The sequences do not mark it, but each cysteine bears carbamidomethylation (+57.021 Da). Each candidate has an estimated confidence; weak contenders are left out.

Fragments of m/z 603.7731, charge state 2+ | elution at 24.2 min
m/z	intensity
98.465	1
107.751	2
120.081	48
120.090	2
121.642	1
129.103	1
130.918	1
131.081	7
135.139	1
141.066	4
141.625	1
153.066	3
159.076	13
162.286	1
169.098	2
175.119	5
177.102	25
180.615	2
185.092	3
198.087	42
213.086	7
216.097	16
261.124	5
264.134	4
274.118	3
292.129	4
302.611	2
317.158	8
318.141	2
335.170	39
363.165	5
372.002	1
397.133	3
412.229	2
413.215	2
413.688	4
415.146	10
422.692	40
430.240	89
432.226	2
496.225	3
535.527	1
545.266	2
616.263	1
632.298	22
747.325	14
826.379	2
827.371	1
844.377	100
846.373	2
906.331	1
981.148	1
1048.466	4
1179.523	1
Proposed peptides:
  ASGFPDSDPASR, very high, 99%
Formula: C50H75N15O20
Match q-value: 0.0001
Protein match: Phosphatidylserine decarboxylase (ASPBRDRAFT_49221, A0A1L9U396)
Protein positions: 394-405
Species: Aspergillus brasiliensis
Residues the ladder does not order: A1-S2, P9-S11
Explained peaks:
98.465	1	unassigned
107.751	2	unassigned
120.081	48	imm F
120.090	2	unassigned
121.642	1	unassigned
129.103	1	unassigned
130.918	1	unassigned
131.081	7	a(2)
135.139	1	unassigned
141.066	4	b(2)-H2O
141.625	1	unassigned
153.066	3	unassigned
159.076	13	b(2)
162.286	1	unassigned
169.098	2	int PA
175.119	5	y(1)
177.102	25	unassigned
180.615	2	unassigned
185.092	3	int PD-CO
198.087	42	b(3)-H2O
213.086	7	int PD
216.097	16	b(3)
261.124	5	unassigned
264.134	4	unassigned
274.118	3	int SGF-H2O
292.129	4	int SGF
302.611	2	unassigned
317.158	8	unassigned
318.141	2	unassigned
335.170	39	a(4)
363.165	5	b(4)
372.002	1	unassigned
397.133	3	unassigned
412.229	2	y(4)-H2O
413.215	2	y(4)-NH3
413.688	4	y(8)-H2O²⁺
415.146	10	int PDSD
422.692	40	y(8)²⁺
430.240	89	y(4)
432.226	2	unassigned
496.225	3	y(9)²⁺
535.527	1	unassigned
545.266	2	y(5)
616.263	1	unassigned
632.298	22	y(6)
747.325	14	y(7)
826.379	2	unassigned
827.371	1	unassigned
844.377	100	y(8)
846.373	2	unassigned
906.331	1	unassigned
981.148	1	unassigned
1048.466	4	y(10)
1179.523	1	unassigned

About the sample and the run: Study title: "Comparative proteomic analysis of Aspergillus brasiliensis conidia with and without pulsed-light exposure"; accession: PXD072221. Sample organism: Aspergillus brasiliensis CBS 101740. Sample details: strain: CBS 101740; material: conidia; treatment: untreated control; dose: 0 J/cm2. The enzyme used for digestion was trypsin. The experiment used Q Exactive HF as its mass spectrometer.